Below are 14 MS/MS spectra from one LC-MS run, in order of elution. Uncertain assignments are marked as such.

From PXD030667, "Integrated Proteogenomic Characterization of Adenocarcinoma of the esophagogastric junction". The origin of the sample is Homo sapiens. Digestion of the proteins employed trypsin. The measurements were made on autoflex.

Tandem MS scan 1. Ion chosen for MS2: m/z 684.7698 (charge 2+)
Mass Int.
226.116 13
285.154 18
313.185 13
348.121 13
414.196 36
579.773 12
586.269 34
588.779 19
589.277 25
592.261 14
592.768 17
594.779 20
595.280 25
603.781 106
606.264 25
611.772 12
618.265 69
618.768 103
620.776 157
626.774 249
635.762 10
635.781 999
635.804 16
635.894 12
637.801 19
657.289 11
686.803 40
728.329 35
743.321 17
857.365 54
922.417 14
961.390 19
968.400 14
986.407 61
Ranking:
1) SS(+79.97)KEEAEM(+15.99)AYK	60%
2) S(+79.97)SKEEAEM(+15.99)AYK	40%
Organism: Homo sapiens
Peak labels under the best match:
* 285.154 = b3-H3PO4
* 348.121 = b6-NH3++
* 414.196 = b4-H3PO4
* 592.261 = y10-H3PO4++
* 592.768 = y10-H3PO4++ isotope
* 635.781 = p-H3PO4++
* 657.289 = y5
* 728.329 = y6
* 743.321 = b7-H3PO4
* 857.365 = y7
* 922.417 = y8-CH4SO
* 961.390 = b9-H3PO4
* 968.400 = y8-H2O
* 986.407 = y8

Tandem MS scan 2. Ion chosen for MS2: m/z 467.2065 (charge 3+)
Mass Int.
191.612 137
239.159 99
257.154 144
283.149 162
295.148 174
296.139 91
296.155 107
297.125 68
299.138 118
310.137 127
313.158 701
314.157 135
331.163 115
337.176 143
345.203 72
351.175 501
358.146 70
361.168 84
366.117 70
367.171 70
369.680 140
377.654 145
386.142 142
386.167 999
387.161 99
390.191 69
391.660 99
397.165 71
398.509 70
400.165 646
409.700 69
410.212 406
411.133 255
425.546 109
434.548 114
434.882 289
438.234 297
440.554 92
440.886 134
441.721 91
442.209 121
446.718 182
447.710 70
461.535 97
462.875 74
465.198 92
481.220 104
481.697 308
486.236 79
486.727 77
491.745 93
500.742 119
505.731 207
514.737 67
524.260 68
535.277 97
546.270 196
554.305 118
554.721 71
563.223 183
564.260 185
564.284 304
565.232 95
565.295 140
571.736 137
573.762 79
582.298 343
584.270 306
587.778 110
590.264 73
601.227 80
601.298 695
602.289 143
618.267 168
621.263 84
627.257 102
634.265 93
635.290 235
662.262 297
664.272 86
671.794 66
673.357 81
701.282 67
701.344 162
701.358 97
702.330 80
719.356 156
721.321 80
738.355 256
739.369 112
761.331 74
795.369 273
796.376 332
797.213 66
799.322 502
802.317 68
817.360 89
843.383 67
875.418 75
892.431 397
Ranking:
1) RSS(+79.97)PPGHYYQK	65%
2) RS(+79.97)SPPGHYYQK	30%
Organism: Homo sapiens
Peak labels under the best match:
* 313.158 = b3-H3PO4
* 351.175 = b7-H3PO4++
* 361.168 = y5-NH3++
* 369.680 = y5++
* 386.167 = y9+++
* 400.165 = b7++
* 410.212 = b4-H3PO4
* 411.133 = b3
* 434.548 = p-H3PO4+++
* 438.234 = y3
* 446.718 = y7++
* 461.535 = p-NH3+++
* 481.697 = b8++
* 486.727 = y8-NH3++
* 554.721 = b9-NH3++
* 563.223 = b9++
* 564.284 = b6-H3PO4
* 584.270 = y4-NH3
* 601.298 = y4
* 618.267 = int. PGHYY
* 627.257 = b10++
* 634.265 = a6
* 662.262 = b6
* 701.344 = b7-H3PO4
* 721.321 = y5-NH3
* 738.355 = y5
* 795.369 = y6
* 799.322 = b7
* 892.431 = y7

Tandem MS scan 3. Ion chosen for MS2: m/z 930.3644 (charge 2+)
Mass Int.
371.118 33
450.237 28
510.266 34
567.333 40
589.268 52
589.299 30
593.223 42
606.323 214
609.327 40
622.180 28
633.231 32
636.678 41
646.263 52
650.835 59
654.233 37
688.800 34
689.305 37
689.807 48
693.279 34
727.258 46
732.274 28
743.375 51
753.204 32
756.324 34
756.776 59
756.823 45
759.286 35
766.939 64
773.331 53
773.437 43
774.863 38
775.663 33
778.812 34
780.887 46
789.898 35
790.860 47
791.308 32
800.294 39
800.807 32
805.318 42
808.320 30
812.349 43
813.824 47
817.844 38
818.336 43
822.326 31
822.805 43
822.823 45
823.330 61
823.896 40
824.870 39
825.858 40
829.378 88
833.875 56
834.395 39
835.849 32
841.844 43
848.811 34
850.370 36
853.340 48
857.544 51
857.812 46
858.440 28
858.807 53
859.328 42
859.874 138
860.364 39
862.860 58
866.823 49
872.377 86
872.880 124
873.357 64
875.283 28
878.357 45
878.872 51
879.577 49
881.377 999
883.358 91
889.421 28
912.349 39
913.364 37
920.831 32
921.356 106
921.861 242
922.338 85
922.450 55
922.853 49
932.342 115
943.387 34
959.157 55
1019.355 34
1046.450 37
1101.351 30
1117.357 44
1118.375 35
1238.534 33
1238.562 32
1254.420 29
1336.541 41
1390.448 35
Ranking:
1) TDTS(+79.97)HHDQDHPTFNK	55%
2) TDT(+79.97)SHHDQDHPTFNK	25%
3) T(+79.97)DTSHHDQDHPTFNK	10%
Organism: Homo sapiens
Peak labels under the best match:
* 589.299 = y5-NH3
* 606.323 = y5
* 622.180 = b5
* 743.375 = y6
* 773.331 = y13-H3PO4++
* 800.294 = b13++
* 808.320 = b14-H3PO4++
* 813.824 = y13-NH3++
* 822.326 = y13++
* 822.823 = y13++ isotope
* 823.330 = y13++ 2nd isotope
* 848.811 = b14-NH3++
* 881.377 = p-H3PO4++
* 921.356 = p-H2O++
* 921.861 = p-NH3++
* 1117.357 = b9
* 1238.562 = y10
* 1254.420 = b10

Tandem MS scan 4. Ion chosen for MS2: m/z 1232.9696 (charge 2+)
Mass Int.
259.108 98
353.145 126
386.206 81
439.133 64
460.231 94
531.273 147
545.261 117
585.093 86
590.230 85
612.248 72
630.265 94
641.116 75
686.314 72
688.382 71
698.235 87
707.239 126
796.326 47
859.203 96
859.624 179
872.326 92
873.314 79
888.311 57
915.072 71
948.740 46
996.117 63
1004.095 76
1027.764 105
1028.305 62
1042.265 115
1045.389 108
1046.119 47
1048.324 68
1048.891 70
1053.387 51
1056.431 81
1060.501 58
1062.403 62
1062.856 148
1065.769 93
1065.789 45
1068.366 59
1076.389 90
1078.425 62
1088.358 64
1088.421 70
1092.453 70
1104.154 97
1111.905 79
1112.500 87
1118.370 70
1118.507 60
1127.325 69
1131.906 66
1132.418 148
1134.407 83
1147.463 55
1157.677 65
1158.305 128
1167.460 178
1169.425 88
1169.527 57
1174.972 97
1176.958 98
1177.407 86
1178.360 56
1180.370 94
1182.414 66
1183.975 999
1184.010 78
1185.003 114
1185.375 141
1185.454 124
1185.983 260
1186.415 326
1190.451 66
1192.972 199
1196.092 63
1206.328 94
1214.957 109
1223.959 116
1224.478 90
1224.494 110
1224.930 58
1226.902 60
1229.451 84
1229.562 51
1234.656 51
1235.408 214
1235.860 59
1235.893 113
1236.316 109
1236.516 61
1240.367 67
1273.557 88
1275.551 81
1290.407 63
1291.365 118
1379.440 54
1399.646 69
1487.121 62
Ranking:
1) GPSQEEEDNHS(+79.97)DEEDRASEPK	75%
2) GPS(+79.97)QEEEDNHSDEEDRASEPK	5%
3) GPSQEEEDNHSDEEDRAS(+79.97)EPK	5%
Organism: Homo sapiens
Peak labels under the best match:
* 353.145 = b4-NH3
* 460.231 = y4
* 531.273 = y5
* 872.326 = b8
* 1060.501 = y9
* 1062.403 = b19-H3PO4++
* 1183.975 = p-H3PO4++
* 1223.959 = p-H2O++
* 1224.478 = p-NH3++
* 1290.407 = b11

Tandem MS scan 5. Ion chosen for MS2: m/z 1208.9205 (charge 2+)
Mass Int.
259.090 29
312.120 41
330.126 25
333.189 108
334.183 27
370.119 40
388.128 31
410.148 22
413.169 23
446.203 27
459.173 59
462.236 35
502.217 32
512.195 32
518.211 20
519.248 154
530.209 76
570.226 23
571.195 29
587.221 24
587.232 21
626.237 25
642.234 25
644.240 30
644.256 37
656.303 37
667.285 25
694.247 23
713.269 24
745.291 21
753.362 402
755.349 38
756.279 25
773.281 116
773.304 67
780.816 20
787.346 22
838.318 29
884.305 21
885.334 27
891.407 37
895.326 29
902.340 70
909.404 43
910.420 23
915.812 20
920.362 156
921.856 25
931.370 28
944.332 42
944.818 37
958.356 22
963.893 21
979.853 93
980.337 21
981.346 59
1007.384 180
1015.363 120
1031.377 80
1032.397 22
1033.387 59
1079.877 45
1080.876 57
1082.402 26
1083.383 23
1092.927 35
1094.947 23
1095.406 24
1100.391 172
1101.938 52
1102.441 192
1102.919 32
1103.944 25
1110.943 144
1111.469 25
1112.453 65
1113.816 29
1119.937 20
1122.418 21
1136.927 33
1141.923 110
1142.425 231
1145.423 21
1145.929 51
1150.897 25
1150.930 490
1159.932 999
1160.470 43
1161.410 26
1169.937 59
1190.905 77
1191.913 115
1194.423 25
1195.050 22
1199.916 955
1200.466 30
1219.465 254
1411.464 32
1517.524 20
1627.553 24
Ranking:
1) EEEAAGGEEES(+79.97)PDSS(+79.97)PHGEASR	98%
Calculated mass: 2415.8377 Da; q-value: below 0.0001; Organism: Homo sapiens
Peak labels:
* 259.090 = b2
* 312.120 = int. EEA-H2O
* 330.126 = int. EEA
* 333.189 = y3
* 370.119 = b3-H2O
* 388.128 = b3
* 459.173 = b4
* 462.236 = y4
* 502.217 = y5-NH3
* 512.195 = b5-H2O
* 519.248 = y5
* 530.209 = b5
* 587.232 = b6
* 626.237 = b7-H2O
* 644.256 = b7
* 656.303 = y6
* 753.362 = y7
* 773.304 = b8
* 838.318 = y15-H3PO4++
* 895.326 = y17-H3PO4++
* 902.340 = b9
* 909.404 = y9-H3PO4
* 915.812 = y16++
* 920.362 = y8
* 944.332 = y17++
* 979.853 = y18++
* 1007.384 = y9
* 1015.363 = y19++
* 1031.377 = b10
* 1079.877 = y20++
* 1095.406 = y21-H3PO4++
* 1100.391 = b11-H3PO4
* 1122.418 = y10
* 1159.932 = p-H3PO4++
* 1199.916 = p-H2O++
* 1219.465 = y11
* 1627.553 = y14-NH3

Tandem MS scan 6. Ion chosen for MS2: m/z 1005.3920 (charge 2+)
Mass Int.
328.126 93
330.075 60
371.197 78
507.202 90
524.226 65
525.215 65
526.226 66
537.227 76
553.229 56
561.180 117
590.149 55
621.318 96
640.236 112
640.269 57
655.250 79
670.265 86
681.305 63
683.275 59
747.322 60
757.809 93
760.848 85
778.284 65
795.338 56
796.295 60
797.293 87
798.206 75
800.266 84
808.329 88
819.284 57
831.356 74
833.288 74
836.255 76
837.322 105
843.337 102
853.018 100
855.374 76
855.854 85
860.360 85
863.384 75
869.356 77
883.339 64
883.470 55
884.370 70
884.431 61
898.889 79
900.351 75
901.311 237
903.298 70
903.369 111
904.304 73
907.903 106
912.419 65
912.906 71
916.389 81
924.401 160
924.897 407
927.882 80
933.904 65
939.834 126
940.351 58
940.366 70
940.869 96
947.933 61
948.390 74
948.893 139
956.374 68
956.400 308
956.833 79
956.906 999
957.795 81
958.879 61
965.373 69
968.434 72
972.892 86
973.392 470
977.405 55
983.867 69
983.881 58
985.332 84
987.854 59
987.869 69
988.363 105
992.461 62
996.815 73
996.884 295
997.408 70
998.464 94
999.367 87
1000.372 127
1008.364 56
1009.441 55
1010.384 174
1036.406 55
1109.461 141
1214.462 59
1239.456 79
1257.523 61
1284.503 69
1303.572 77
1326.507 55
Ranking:
1) KGSS(+79.97)NNQDVVTC(+57.02)DM(+15.99)AC(+57.02)K	50%
2) KGS(+79.97)SNNQDVVTC(+57.02)DM(+15.99)AC(+57.02)K	40%
Organism: Homo sapiens
Peak labels under the best match:
* 507.202 = y4-H2O
* 525.215 = y4
* 640.236 = y5
* 778.284 = b7-H2O
* 796.295 = b7
* 800.266 = y6
* 883.339 = b16-H3PO4++
* 901.311 = y7
* 904.304 = y15-NH3++
* 912.419 = b9-H3PO4
* 956.400 = p-H3PO4++
* 996.884 = p-NH3++
* 1000.372 = y8
* 1010.384 = b9
* 1109.461 = b10
* 1214.462 = y10

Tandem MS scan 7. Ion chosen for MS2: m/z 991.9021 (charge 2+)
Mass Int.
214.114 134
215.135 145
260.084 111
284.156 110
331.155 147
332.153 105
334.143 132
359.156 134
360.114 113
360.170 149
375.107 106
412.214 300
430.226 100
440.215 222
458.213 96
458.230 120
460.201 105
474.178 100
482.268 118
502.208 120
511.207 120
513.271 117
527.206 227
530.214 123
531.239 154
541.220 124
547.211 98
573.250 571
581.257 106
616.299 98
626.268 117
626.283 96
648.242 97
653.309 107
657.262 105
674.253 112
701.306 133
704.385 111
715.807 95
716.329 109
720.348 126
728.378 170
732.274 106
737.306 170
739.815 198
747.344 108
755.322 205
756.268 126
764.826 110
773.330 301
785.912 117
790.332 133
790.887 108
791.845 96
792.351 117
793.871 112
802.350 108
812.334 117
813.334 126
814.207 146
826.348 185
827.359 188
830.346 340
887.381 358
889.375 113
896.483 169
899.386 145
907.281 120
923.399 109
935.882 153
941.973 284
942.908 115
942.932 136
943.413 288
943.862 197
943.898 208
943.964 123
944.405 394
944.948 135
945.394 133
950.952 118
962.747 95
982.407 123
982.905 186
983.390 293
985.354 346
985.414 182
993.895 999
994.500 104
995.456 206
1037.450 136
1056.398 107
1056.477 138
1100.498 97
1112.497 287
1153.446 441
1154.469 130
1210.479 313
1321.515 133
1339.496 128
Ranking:
1) VGDSVDAEGPAGDS(+79.97)VDAEGR	90%
Calculated mass: 1981.7902 Da; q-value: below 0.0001; Organism: Homo sapiens
Peak labels:
* 359.156 = b4
* 430.226 = a5
* 440.215 = b5-H2O
* 458.230 = b5
* 530.214 = y5-NH3
* 573.250 = b6
* 626.283 = b7-H2O
* 755.322 = b8-H2O
* 773.330 = b8
* 812.334 = b9-H2O
* 830.346 = b9
* 887.381 = y9-H3PO4
* 942.908 = p-H3PO4++
* 982.905 = p-H2O++
* 983.390 = p-NH3++
* 985.354 = y9
* 1037.450 = b12-H2O
* 1056.398 = y10
* 1112.497 = y12-H3PO4
* 1153.446 = y11
* 1210.479 = y12
* 1321.515 = y13-H2O
* 1339.496 = y13

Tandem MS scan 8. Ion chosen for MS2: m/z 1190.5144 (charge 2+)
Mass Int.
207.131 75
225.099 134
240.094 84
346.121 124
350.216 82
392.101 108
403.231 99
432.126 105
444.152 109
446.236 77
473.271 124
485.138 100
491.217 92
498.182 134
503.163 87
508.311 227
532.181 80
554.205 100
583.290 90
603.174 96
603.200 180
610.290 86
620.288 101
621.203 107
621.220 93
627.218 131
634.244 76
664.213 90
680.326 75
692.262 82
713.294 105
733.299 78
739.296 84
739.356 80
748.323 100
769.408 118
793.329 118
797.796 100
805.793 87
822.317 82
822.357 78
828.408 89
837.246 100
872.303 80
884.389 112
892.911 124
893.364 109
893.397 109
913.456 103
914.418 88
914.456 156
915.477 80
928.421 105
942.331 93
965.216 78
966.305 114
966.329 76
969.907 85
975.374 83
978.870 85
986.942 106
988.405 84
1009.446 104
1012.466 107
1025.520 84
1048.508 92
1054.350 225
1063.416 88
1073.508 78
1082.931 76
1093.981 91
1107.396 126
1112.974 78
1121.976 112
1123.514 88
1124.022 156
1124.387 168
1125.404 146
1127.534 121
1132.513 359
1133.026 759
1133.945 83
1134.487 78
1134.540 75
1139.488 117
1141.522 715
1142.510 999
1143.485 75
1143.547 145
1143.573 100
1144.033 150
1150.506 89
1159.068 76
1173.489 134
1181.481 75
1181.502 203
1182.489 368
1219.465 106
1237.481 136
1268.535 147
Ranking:
1) HSS(+79.97)QTSEESAIETGSSSSTFIK	85%
2) HSSQT(+79.97)SEESAIETGSSSSTFIK	5%
Calculated mass: 2379.0115 Da; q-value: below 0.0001; Organism: Homo sapiens
Peak labels under the best match:
* 225.099 = b2
* 346.121 = int. SEE
* 392.101 = b3
* 508.311 = y4
* 603.200 = b5-H2O
* 621.203 = b5
* 739.296 = b7-H3PO4
* 769.408 = y7
* 797.796 = b15-NH3++
* 913.456 = y9
* 966.329 = b8
* 978.870 = b19-NH3++
* 1112.974 = y21-H2O++
* 1121.976 = y21++
* 1124.387 = b10
* 1139.488 = b11-H3PO4
* 1141.522 = p-H3PO4++
* 1143.547 = y11
* 1181.502 = p-H2O++
* 1219.465 = b11-H2O
* 1237.481 = b11
* 1268.535 = b12-H3PO4

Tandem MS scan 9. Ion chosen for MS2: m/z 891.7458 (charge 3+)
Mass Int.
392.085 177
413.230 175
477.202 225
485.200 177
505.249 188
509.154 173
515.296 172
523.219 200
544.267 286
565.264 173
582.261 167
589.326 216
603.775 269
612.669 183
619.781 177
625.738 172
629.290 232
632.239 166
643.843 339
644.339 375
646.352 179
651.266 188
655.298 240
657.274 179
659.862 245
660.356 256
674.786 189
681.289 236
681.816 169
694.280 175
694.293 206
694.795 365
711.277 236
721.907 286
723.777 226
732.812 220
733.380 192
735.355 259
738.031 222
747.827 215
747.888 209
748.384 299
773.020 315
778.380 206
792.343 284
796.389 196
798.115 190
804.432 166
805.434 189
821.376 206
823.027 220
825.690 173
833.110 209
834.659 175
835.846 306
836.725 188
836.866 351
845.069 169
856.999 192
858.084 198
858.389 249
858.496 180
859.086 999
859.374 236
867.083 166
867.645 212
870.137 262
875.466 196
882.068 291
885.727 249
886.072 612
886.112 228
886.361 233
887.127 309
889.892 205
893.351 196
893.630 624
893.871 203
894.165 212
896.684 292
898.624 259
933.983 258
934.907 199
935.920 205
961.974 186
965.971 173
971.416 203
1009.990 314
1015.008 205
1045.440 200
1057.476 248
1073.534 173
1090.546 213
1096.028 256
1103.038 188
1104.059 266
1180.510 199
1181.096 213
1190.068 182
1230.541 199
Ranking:
1) S(+79.97)KSFDYGNLSHAPVSGAAASTVSPSR	70%
2) SKSFDY(+79.97)GNLSHAPVSGAAASTVSPSR	10%
3) something unlisted	20%
Organism: Homo sapiens
Peak labels under the best match:
* 643.843 = y14++
* 644.339 = y14++ isotope
* 646.352 = y6
* 694.293 = b12++
* 733.380 = y7
* 747.888 = y16++
* 748.384 = y16++ isotope
* 792.343 = b14++
* 804.432 = y8
* 859.086 = p-H3PO4+++
* 875.466 = y9
* 886.072 = p-NH3+++
* 1015.008 = y21++
* 1073.534 = y12-NH3
* 1090.546 = y12

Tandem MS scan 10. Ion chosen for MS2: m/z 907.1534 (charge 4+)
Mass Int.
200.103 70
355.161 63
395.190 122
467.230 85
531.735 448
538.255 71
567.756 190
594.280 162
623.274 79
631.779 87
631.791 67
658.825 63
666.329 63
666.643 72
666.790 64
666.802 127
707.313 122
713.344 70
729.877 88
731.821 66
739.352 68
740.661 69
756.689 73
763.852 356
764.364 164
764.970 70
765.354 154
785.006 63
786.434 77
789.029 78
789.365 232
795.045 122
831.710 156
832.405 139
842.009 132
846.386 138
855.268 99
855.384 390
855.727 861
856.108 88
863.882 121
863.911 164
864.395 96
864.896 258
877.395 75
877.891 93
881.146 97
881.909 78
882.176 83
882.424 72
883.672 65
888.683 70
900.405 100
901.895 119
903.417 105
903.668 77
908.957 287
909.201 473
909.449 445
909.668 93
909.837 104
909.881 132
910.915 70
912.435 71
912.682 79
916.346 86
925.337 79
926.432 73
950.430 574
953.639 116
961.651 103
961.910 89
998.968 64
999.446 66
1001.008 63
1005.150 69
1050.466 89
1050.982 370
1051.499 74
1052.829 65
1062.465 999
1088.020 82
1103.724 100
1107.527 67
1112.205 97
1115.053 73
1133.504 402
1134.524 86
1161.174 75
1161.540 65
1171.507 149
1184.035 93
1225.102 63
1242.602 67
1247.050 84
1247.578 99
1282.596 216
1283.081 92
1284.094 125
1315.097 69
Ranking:
1) S(+79.97)LHTASPSHSTQVLPEFPPAEAQAPDQTDSSGQK	50%
2) SLHTAS(+79.97)PSHSTQVLPEFPPAEAQAPDQTDSSGQK	5%
3) something unlisted	45%
Peak labels under the best match:
* 395.190 = int. PPAE
* 531.735 = y10++
* 666.802 = y13++
* 707.313 = b13++
* 763.852 = b14++
* 765.354 = b21+++
* 789.029 = b22+++
* 831.710 = b23+++
* 855.384 = b24+++
* 863.911 = y17++
* 950.430 = b17++
* 998.968 = b18++
* 1050.466 = y20++
* 1062.465 = y10
* 1133.504 = y11
* 1282.596 = b24++

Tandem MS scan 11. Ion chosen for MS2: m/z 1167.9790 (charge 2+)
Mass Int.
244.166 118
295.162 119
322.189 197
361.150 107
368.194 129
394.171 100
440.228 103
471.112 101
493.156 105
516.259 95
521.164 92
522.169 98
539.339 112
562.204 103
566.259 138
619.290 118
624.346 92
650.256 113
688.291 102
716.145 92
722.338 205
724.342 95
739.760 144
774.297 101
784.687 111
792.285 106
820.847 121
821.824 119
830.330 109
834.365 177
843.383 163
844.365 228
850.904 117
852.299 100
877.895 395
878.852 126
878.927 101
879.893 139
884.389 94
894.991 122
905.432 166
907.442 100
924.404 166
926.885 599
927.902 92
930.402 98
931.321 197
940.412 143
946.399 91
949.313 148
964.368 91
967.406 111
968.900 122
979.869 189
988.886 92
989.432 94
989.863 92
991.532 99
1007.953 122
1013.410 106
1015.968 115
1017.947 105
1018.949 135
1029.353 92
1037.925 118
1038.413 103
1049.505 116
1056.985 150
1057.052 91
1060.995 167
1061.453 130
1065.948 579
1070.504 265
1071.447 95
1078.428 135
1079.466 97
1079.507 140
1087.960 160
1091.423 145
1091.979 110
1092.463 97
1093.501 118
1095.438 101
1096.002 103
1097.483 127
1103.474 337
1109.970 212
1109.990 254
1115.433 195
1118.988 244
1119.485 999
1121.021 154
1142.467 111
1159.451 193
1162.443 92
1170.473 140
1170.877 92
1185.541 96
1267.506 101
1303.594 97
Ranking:
1) LSTT(+79.97)PSPTS(+79.97)SLHEDGVEDFR	30%
2) LSTT(+79.97)PS(+79.97)PTSSLHEDGVEDFR	25%
3) LSTT(+79.97)PSPT(+79.97)SSLHEDGVEDFR	10%
4) LS(+79.97)TTPSPTS(+79.97)SLHEDGVEDFR	5%
5) something unlisted	30%
Peak labels under the best match:
* 322.189 = y2
* 566.259 = y4
* 722.338 = y6
* 877.895 = y16-H3PO4++
* 926.885 = y16++
* 1018.949 = y18-H3PO4++
* 1103.474 = y9
* 1118.988 = p-H3PO4++
* 1159.451 = p-NH3++
* 1303.594 = y11

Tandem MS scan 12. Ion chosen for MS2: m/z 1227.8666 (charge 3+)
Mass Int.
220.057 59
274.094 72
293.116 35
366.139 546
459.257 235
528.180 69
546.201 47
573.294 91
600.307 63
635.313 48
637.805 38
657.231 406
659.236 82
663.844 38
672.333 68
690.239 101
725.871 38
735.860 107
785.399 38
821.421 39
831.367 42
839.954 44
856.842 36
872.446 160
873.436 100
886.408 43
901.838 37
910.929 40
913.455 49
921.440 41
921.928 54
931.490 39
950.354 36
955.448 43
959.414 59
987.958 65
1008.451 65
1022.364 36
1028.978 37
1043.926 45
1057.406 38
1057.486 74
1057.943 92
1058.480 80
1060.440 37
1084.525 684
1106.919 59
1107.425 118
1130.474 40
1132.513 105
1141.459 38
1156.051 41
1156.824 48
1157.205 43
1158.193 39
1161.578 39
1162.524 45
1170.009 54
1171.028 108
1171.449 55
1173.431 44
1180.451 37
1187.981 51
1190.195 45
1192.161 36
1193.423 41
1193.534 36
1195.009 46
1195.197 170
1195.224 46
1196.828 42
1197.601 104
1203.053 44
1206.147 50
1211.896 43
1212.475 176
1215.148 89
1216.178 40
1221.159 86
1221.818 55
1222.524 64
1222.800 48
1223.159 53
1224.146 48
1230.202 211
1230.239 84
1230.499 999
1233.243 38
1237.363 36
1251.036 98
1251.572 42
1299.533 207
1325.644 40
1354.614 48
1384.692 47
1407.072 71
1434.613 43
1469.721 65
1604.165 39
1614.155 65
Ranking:
1) YT(+79.97)LENKEEGSLS(+79.97)DTEADAVSGQLPDPTTNPSAGK	25%
2) YT(+79.97)LENKEEGS(+79.97)LSDTEADAVSGQLPDPTTNPSAGK	25%
3) YTLENKEEGS(+79.97)LS(+79.97)DTEADAVSGQLPDPTTNPSAGK	15%
4) YT(+79.97)LENKEEGSLSDT(+79.97)EADAVSGQLPDPTTNPSAGK	10%
5) something unlisted	25%
Peak labels under the best match:
* 459.257 = y5
* 573.294 = y6
* 872.446 = y9
* 913.455 = y19++
* 1057.406 = b18++
* 1057.943 = b19-H3PO4++
* 1084.525 = y11
* 1106.919 = b19++
* 1107.425 = b19++ isotope
* 1141.459 = b20-H2O++
* 1195.197 = p-H3PO4+++
* 1197.601 = y12
* 1299.533 = b23++
* 1325.644 = y13
* 1469.721 = y15
* 1604.165 = y31-NH3++

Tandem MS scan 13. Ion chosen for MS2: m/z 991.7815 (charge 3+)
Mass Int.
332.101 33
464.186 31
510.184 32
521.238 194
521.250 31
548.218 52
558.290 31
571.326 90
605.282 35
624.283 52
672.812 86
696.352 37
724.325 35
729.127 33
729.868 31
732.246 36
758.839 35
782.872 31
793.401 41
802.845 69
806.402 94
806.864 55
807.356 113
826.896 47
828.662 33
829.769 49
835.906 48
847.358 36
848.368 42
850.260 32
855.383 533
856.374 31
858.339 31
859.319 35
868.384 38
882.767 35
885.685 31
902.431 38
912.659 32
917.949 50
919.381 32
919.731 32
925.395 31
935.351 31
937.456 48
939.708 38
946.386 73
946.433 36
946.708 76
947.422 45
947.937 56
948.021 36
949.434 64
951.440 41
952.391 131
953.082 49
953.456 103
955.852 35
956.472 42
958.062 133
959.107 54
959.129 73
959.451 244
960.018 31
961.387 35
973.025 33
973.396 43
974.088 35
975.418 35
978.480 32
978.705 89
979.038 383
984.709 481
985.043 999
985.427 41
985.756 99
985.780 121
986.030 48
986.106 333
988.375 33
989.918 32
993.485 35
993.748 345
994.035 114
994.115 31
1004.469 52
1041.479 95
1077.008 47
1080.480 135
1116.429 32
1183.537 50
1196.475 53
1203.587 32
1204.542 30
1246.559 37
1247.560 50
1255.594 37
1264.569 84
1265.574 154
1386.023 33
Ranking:
1) EVHDELEDLPSPPPPLS(+79.97)PPPTTS(+79.97)PHK	85%
2) something unlisted	15%
Calculated mass: 2972.3246 Da; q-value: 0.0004; Organism: Homo sapiens
Peak labels:
* 521.238 = y9++
* 548.218 = y4
* 806.402 = y15-H3PO4++
* 806.864 = y14++
* 826.896 = b15++
* 847.358 = y7
* 855.383 = y15++
* 917.949 = b17-H3PO4++
* 947.422 = y17++
* 959.129 = p-H3PO4+++
* 985.780 = p-H2O+++
* 986.106 = p-NH3+++
* 1041.479 = y9
* 1077.008 = y20-H3PO4++
* 1080.480 = b9
* 1204.542 = b22-H2O++
* 1246.559 = b11-H2O
* 1247.560 = b11-H2O isotope
* 1255.594 = y23-H3PO4++
* 1264.569 = b11

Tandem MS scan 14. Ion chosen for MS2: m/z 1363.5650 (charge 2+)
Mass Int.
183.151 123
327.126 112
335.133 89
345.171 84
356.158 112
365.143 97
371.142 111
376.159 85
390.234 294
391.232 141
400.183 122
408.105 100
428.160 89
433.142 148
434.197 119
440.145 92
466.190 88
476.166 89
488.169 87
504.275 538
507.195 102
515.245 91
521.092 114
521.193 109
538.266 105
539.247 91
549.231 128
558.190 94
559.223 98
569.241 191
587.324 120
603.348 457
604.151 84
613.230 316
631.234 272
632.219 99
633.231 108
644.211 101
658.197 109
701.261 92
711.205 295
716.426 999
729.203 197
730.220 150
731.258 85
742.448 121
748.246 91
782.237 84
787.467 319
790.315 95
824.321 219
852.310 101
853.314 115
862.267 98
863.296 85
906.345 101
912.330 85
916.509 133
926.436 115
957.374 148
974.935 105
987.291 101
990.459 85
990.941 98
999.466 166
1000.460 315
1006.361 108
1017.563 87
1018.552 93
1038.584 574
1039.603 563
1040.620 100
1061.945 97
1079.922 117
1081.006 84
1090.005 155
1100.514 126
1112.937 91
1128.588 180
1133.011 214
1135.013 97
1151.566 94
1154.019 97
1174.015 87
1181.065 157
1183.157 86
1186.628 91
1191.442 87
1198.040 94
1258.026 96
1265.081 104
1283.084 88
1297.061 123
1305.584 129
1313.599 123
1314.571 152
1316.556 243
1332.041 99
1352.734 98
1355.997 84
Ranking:
1) M(+15.99)SES(+79.97)PTPC(+57.02)SGSSFEETEALVNTAAK	65%
2) M(+15.99)S(+79.97)ESPTPC(+57.02)SGSSFEETEALVNTAAK	10%
3) something unlisted	25%
Peak labels under the best match:
* 390.234 = y4
* 433.142 = b4-H3PO4
* 504.275 = y5
* 603.348 = y6
* 631.234 = b6-H3PO4
* 711.205 = b6-H2O
* 716.426 = y7
* 729.203 = b6
* 787.467 = y8
* 916.509 = y9
* 990.459 = y19-H2O++
* 990.941 = y19-NH3++
* 999.466 = y19++
* 1017.563 = y10
* 1090.005 = y21-NH3++
* 1128.588 = y11-H2O
* 1133.011 = y22-H3PO4++
* 1314.571 = p-H3PO4++